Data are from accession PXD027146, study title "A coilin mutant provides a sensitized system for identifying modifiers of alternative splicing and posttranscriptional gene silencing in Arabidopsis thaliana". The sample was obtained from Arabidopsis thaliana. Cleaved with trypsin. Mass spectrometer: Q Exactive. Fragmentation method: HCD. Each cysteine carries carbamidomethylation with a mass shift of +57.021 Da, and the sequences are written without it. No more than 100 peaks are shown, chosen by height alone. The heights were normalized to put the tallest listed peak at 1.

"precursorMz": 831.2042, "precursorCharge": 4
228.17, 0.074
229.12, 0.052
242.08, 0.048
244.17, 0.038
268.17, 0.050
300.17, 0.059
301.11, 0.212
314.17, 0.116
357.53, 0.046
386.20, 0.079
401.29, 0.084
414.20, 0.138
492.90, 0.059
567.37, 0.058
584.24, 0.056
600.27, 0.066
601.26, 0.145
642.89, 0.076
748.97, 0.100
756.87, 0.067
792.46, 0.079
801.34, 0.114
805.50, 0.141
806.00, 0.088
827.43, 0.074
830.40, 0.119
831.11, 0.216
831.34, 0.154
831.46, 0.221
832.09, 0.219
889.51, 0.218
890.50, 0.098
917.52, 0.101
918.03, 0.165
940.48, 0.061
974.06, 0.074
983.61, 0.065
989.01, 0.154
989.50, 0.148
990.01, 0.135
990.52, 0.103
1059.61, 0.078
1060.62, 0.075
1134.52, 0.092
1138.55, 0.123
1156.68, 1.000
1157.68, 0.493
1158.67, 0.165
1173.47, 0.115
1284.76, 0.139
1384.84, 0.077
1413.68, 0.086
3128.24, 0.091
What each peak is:
228.17 int VK
229.12 int DI
268.17 int PGL
314.17 b3
401.29 y3
642.89 y11^2
748.97 y13^2
792.46 y6
805.50 y14^2
806.00 y14^2+i
889.51 y7
1059.61 y9
1060.62 y9+i
1138.55 b10-18
1156.68 y10
1157.68 y10+i
1284.76 y11
Putative peptide: EALIEAREDEAEGADILLVKPGLPYLDIIR
Estimated confidence: good
Modified residues: none | Molecular formula: C149H245N37O48 | Calculated mass: 3320.7868 Da | Error: +0.3 ppm | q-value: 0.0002 | Neutral mass: 3320.788 Da | Order taken from the database: E1-L3, I4-I16, L18-V19, G22-L23, Y25-D27, I28-R30